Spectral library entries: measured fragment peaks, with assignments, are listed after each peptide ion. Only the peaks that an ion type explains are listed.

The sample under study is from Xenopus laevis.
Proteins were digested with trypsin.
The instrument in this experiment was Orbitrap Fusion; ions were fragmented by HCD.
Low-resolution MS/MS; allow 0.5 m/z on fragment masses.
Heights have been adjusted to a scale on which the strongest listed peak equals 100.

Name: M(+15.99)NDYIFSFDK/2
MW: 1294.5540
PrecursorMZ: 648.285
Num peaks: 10
129.1 100 y1-18
136.1 76 immonium Y
147.0 62 y1
262.1 49 y2
409.2 28 y3
496.2 39 y4
643.3 77 y5
756.4 78 y6
919.3 38 y7
1034.3 26 b8 or y8
Probability correct: 0.99

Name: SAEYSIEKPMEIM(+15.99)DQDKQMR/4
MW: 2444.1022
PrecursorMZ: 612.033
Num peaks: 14
131.1 100 a2
136.0 61 immonium Y
159.0 73 b2
288.1 26 b3
451.1 13 b4
562.2 17 y4
665.8 53 y16(3+)
720.3 34 y17(3+)
769.4 82 y12(2+)
833.5 22 y13(2+)
898.0 28 y14(2+)
920.3 15 y7
1067.3 11 y8
1537.6 6 y12
Probability correct: 0.85
Close rivals: SAEYSIEKPM(+15.99)EIMDQDKQMR 0.10

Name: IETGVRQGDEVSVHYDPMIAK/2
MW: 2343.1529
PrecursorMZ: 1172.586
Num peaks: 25
136.0 7 immonium Y
201.1 5 y2-17
218.1 9 y2
331.2 7 y3
344.2 6 b3
559.3 100 y5
560.3 22 y5 13C
674.3 12 y6
675.3 6 y6 13C
754.4 13 b14(2+)
784.4 5 b7
893.7 79 b16(2+)
942.1 16 b17(2+)
956.4 16 b9
974.4 10 y8
1007.8 36 b18(2+)
1064.2 35 b19(2+)
1100.0 41 b20(2+)
1271.8 5 b12
1370.7 17 b13
1388.6 6 y12
1507.8 11 b14
1508.8 3 b14 13C
1670.9 4 b15
1785.7 18 b16
Probability correct: 0.99

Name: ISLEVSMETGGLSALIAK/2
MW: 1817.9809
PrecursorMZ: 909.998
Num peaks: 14
129.0 100 y1-18
183.0 30 b2-18
200.1 34 y2-18
201.0 41 b2
218.1 36 y2
314.1 28 b3
444.3 33 y4
602.3 29 y6
829.3 57 y9
853.4 35 y17(2+)
1059.4 47 y11
1190.6 46 y12
1277.6 91 y13
1376.6 28 y14
Probability correct: 0.99

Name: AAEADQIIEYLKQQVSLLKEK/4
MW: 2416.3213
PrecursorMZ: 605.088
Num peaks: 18
129.0 62 y1-18
136.2 17 immonium Y
143.1 46 b2
272.0 17 b3
657.4 17 y11(2+)
717.4 41 y6
738.8 28 y12(2+)
794.6 31 y13-18(2+) or b8-18
803.4 100 y13(2+)
816.6 23 y7
859.8 82 y14(2+)
916.4 26 y15(2+)
944.6 17 y8
980.5 9 y16(2+)
1038.2 18 y17(2+)
1138.5 6 y19(2+)
1200.9 12 y10
1201.8 9 y10 13C
Probability correct: 0.99